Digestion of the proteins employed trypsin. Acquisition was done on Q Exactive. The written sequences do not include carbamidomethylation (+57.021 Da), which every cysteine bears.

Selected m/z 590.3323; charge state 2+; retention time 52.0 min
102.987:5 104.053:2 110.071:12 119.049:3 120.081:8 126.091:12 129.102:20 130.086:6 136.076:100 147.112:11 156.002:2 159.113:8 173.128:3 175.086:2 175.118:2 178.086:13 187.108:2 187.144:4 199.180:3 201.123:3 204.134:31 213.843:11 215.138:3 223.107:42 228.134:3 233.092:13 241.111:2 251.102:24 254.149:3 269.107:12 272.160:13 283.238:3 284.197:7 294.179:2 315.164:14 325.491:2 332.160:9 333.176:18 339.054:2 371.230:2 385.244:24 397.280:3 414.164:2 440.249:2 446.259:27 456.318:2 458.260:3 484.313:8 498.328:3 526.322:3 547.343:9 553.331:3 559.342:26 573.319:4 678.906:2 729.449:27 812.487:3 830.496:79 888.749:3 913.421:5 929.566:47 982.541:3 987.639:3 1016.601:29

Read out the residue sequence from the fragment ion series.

A precursor at m/z 590.3323 with charge 2+ means a neutral mass of 1178.650 Da.

We read the y series from the C-terminus, starting from water plus a proton (19.018):
y1 147.112: +128.094 = K
y2 204.134: +57.022 = G
y3 333.176: +129.042 = E
y4 446.259: +113.083 = L/I
y5 559.342: +113.083 = L/I
y(n) 729.449: +170.107 = perhaps A + V, or G + L/I (order unknown)
y(n) 830.496: +101.047 = T
y(n) 929.566: +99.070 = V
y(n) 1016.601: +87.035 = S
From the final y ion to the full peptide (MH+): 163.06 = Y

These steps get as far as YSVT[gap 170.107]LLEGK, leaving the gaps open. L = Leu or Ile.

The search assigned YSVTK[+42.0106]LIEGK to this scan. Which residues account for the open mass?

The gap of 170.107 is K[+42.0106], calculated 170.106.
The whole peptide comes to 1178.655 Da, against 1178.650 measured.

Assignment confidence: 99%
Fragment assignments:
126.091 → Imm-K(ac)-NH3
129.102 → y1-H2O
130.086 → y1-NH3
136.076 → Imm-Y
147.112 → y1
173.128 → int(VT-CO)
187.108 → y2-NH3
201.123 → int(VT)
204.134 → y2
223.107 → a2
233.092 → b2-H2O
251.102 → b2
254.149 → int(TK[+42.0106]-H2O)
272.160 → int(TK[+42.0106])
284.197 → int(K[+42.0106]L)
315.164 → y3-H2O
332.160 → b3-H2O
333.176 → y3
371.230 → int(VTK[+42.0106])
385.244 → int(TK[+42.0106]L)
397.280 → int(K[+42.0106]LI)
446.259 → y4
458.260 → int(SVTK[+42.0106])
484.313 → int(VTK[+42.0106]L)
498.328 → int(TK[+42.0106]LI)
526.322 → int(K[+42.0106]LIE)
559.342 → y5
729.449 → y6
812.487 → y7-H2O
830.496 → y7
929.566 → y8
1016.601 → y9